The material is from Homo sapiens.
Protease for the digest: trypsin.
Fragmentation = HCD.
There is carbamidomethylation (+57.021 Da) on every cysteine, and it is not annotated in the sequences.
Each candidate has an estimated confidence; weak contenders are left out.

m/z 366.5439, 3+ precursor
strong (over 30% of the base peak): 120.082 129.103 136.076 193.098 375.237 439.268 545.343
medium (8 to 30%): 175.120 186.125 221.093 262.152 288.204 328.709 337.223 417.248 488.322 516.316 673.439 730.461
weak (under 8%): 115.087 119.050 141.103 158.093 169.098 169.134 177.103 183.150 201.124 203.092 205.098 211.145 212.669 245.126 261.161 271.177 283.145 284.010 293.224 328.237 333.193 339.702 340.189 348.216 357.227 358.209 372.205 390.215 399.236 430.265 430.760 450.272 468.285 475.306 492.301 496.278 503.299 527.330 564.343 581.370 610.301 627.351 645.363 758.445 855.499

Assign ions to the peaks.
imm(F) 120.08 | imm(Y) 136.08 | y1-NH3 158.09 | y1 175.12 | int FG-CO 177.10 | int GK 186.13 | a2 193.10 | int LS 201.12 | int FG 205.10 | b2 221.09 | y2-NH3 245.13 | y2 262.15 | y6-NH3(2+) 328.71 | int FGK 333.19 | y6(2+) 337.22 | y3-H2O 357.23 | y3-NH3 358.21 | y3 375.24 | int FGKG 390.22 | y8-H2O(2+) 430.27 | y8(2+) 439.27 | y4 488.32 | y5-H2O 527.33 | y5 545.34 | b6 610.30 | y6 673.44 | y7 730.46

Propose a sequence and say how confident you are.
GYFGKGILSR - very strong, 99%